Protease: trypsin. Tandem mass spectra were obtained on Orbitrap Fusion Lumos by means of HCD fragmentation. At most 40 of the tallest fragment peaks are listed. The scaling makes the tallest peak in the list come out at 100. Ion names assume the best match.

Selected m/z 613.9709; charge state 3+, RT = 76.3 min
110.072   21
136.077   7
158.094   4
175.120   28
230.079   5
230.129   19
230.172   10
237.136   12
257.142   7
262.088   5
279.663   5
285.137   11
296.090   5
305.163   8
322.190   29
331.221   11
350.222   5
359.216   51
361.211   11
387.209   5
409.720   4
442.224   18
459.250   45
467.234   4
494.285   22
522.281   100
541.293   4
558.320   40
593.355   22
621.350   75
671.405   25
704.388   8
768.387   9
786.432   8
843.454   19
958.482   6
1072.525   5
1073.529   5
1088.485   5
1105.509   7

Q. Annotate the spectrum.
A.
m/z 175.120: y1
m/z 322.190: y2
m/z 459.250: y3
m/z 230.129: y3++
m/z 558.320: y4
m/z 279.663: y4++
m/z 671.405: y5
m/z 786.432: y6
m/z 843.454: y7
m/z 958.482: y8
m/z 1072.525: y9
m/z 359.216: b1
m/z 522.281: b2
m/z 621.350: b3
m/z 768.387: b4
m/z 158.094: y1-NH3
m/z 305.163: y2-NH3
m/z 442.224: y3-NH3
m/z 541.293: y4-NH3
m/z 704.388: b4-CH4SO
m/z 1105.509: b8-CH4SO
m/z 331.221: a1
m/z 494.285: a2
m/z 593.355: a3
m/z 230.079: internal ND
m/z 237.136: internal VH
m/z 257.142: internal HF-CO
m/z 262.088: internal M[Oxidation]N
m/z 285.137: internal HF
m/z 350.222: internal IVH
m/z 110.072: Imm-H
m/z 136.077: Imm-Y
m/z 230.172: intact tag
m/z 1073.529: y9 isotope

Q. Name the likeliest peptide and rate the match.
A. [TMT6plex]-EYVM[Oxidation]NDGDIVHFR
Confidence: 99%

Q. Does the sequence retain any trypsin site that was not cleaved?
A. The peptide contains none.

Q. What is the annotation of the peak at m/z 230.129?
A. The signal at m/z 230.129 is annotated y3++: the last 3 residues (HFR), charge 2+.

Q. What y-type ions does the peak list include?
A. y1, y2, y3, y4, y5, y6, y7, y8 and y9.

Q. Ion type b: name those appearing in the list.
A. b1, b2, b3 and b4.